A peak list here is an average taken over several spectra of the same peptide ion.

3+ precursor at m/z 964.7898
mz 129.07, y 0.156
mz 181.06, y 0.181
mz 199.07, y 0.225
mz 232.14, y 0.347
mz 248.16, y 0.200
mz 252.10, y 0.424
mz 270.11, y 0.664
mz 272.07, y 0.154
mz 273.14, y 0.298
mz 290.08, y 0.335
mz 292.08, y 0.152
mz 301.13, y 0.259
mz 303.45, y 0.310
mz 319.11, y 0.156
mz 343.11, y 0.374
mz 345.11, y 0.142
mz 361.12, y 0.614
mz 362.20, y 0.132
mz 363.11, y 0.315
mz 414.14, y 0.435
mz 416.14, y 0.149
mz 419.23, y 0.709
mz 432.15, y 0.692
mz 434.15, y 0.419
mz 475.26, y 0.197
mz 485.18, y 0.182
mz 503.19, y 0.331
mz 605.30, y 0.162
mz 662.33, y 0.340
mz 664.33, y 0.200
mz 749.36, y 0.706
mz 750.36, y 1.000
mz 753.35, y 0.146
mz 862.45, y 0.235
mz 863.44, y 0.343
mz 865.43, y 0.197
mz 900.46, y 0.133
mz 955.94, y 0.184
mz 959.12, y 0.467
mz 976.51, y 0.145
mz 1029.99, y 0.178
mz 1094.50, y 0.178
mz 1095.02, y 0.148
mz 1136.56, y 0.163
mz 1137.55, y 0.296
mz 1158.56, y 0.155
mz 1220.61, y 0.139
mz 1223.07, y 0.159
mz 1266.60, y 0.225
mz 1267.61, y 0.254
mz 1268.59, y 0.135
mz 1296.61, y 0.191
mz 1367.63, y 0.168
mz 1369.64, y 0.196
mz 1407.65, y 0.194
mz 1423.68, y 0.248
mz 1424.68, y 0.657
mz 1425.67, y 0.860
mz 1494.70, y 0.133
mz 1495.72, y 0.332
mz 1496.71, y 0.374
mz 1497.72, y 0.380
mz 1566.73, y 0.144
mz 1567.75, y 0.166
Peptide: NWFEKESGDISNHQIEQIFDKDGR, probable
Chemical formula: C126H186N36O43
Calculated monoisotopic mass: 2891.3474 Da
Matched intensity: 16%
Bonds covered: 10 of 23
Residues the ladder does not order: N1-W2, S7-D9, I10-N12, H13-Q14, I15-D20, K21-D22, G23-R24
Annotated peaks: 232.14: y2, 273.14: a2, 301.13: b2, 475.26: y4, 900.46: y15++, 959.12: parent-NH3+++, 1029.99: y18++, 1094.50: y19++, 1095.02: y19++ isotope, 1158.56: y20++, 1220.61: y10, 1223.07: y21++, 1296.61: y22++, 1407.65: b12

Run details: The sample was prepared from Escherichia coli. The fragments were produced by HCD.